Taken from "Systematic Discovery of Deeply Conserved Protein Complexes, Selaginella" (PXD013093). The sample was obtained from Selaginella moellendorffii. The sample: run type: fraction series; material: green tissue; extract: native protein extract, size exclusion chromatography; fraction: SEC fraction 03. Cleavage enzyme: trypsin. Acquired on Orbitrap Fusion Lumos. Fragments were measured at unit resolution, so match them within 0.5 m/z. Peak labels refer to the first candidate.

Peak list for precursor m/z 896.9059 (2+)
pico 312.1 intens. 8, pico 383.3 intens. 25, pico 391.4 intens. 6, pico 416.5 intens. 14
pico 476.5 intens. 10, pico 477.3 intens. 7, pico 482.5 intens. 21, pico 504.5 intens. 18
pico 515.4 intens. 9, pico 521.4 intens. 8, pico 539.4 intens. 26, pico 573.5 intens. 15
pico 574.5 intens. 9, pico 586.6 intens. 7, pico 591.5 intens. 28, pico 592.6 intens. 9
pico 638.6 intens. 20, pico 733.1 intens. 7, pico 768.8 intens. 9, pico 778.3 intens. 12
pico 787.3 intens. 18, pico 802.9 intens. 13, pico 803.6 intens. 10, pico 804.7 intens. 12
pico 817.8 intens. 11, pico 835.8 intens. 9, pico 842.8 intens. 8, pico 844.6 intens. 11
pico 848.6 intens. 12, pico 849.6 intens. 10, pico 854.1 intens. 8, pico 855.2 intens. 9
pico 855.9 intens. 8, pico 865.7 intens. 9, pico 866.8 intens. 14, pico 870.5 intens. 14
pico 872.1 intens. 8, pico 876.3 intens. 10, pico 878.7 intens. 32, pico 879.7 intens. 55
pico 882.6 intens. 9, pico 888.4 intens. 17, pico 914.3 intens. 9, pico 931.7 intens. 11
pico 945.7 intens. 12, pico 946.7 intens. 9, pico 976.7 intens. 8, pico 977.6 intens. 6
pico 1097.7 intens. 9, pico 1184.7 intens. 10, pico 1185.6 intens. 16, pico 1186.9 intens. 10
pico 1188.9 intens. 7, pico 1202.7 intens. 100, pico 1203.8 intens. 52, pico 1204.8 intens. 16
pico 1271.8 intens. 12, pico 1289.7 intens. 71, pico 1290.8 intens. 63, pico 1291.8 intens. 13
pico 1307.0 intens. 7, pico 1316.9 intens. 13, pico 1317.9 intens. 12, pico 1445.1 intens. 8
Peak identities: a4 = 476.5, b4 = 504.5, b5-H2O = 573.5, b5 = 591.5, b5 iso1 = 592.6, b7 = 817.8, y7 = 848.6, precursor-H2O 2+ = 888.4, b8 = 945.7, b8 iso1 = 946.7, y8 = 976.7, y10-NH3 = 1185.6, b10 = 1188.9, y10 = 1202.7, y10 iso1 = 1203.8, y11 = 1289.7, y11 iso1 = 1290.8, b11 = 1316.9, b11 iso1 = 1317.9
Top candidate: LNLYSPEQDQQQQDS (firm)
Formula: C74H113N21O31
Monoisotopic mass: 1791.7911 Da
Bonds covered: 6 of 14
Source protein: NAD(P)H-quinone oxidoreductase subunit M, chloroplastic (SELMODRAFT_125882, D8SVC3)
Observed mass: 1791.797 Da
Order not shown by the fragments: L1-Y4, P6-E7, D9-Q10, Q12-S15